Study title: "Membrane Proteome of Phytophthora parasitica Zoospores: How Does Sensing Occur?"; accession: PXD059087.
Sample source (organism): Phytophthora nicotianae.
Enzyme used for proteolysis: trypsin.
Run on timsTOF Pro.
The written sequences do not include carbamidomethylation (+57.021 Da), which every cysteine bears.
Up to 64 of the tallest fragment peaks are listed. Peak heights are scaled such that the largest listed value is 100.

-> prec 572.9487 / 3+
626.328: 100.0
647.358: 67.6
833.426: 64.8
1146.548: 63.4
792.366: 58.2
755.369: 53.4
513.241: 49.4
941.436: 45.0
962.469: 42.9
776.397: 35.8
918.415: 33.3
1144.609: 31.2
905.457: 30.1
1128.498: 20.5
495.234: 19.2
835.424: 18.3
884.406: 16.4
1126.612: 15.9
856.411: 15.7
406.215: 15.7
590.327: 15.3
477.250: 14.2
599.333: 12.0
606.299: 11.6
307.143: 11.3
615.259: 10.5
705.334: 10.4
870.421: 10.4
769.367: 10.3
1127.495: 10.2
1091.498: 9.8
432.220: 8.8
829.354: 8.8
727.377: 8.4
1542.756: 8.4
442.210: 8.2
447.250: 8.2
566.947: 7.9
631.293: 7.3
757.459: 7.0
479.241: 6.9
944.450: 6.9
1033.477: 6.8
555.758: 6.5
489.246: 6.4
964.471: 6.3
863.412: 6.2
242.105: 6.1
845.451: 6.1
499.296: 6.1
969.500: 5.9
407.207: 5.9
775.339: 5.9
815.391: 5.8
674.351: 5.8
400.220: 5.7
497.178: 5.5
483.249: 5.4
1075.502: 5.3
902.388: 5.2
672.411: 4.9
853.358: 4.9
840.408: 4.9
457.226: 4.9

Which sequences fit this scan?
- RGDPSLEEGEGIAVCK (confidence 99%)

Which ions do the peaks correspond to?
y2 at 307.143, y3 at 406.215, y4 at 477.250, b5-H2O at 495.234, b5 at 513.241, prec-H2O(3+) at 566.947, y5 at 590.327, b6 at 626.328, y6 at 647.358, a7 at 727.377, b7 at 755.369, y7 at 776.397, y8 at 833.426, a8 at 856.411, b8 at 884.406, b9 at 941.436, y9-H2O at 944.450, y9 at 962.469, y10 at 1091.498, b11 at 1127.495

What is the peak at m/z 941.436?
The peak at m/z 941.436 is the ion b9, which here means the first 9 residues (RGDPSLEEG), charge 1+.

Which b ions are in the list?
b5, b6, b7, b8, b9 and b11.